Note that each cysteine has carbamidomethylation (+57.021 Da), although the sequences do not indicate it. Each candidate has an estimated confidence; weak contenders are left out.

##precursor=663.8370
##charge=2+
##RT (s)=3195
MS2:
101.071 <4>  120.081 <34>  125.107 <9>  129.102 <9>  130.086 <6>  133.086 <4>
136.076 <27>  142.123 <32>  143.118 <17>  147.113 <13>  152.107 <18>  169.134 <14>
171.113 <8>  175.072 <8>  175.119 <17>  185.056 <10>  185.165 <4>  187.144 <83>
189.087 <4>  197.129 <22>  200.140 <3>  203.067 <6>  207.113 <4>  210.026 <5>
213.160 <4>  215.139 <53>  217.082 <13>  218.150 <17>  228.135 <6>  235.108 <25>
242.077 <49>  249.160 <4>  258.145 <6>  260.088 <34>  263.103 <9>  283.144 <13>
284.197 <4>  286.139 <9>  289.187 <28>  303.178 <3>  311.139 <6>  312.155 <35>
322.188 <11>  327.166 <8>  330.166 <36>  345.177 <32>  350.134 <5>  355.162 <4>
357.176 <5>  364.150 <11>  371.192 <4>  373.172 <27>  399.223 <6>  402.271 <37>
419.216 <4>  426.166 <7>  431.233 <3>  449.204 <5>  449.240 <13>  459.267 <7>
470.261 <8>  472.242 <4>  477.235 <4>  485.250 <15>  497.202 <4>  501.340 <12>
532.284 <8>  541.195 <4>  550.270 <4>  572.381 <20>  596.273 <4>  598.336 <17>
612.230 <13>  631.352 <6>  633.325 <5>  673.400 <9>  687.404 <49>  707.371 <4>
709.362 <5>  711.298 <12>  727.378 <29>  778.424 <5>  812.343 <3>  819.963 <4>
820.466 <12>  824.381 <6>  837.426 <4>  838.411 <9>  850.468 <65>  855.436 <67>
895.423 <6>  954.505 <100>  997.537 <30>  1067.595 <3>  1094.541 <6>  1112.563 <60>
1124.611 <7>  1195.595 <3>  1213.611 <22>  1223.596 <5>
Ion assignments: 175.119 = y1 | 322.188 = y2 | 485.250 = y3 | 598.336 = y4 | 727.378 = y5 | 855.436 = y6 | 954.505 = y7 | 1067.595 = y8 | 1124.611 = y9 | 203.067 = b2 | 260.088 = b3 | 373.172 = b4 | 472.242 = b5 | 709.362 = y5-H2O | 837.426 = y6-H2O | 838.411 = y6-NH3 | 419.216 = y6-H2O(2+) | 185.056 = b2-H2O | 242.077 = b3-H2O | 355.162 = b4-H2O | 175.072 = a2 | 345.177 = a4 | 258.145 = int SGI | 357.176 = int VQE | 371.192 = int QEL | 470.261 = int IVQE | 101.071 = imm(Q) | 120.081 = imm(F) | 136.076 = imm(Y)
Putative peptide: DSGIVQELYFR, probability 99%
Molecular formula: C60H91N15O19
Precursor error: -1.6 ppm
Explained intensity: 35%
Bonds covered: 9 of 10
Organism: Synechocystis sp.
Neutral mass: 1325.659 Da

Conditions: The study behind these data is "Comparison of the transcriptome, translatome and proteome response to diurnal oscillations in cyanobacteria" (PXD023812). Sampled organism(s): Synechocystis sp. PCC 6803 substr. GT-I. The study asks why oscillating transcription under day-night cycles does not translate into oscillating protein levels in cyanobacteria. Synechocystis sp. PCC 6803 was grown in a turbidostat photobioreactor under an artificial sinusoidal day-night light regime and sampled at five diurnal time points in duplicate. The runs are the shotgun proteomics layer of a transcriptome, translatome and proteome comparison. Sample details: strain: PCC 6803 substrain GT-I; material: cells; medium: BG-11; setting: turbidostat photobioreactor, artificial day-night light regime, 7% CO2. Enzyme used for proteolysis: trypsin. Instrument: Q Exactive HF, HCD.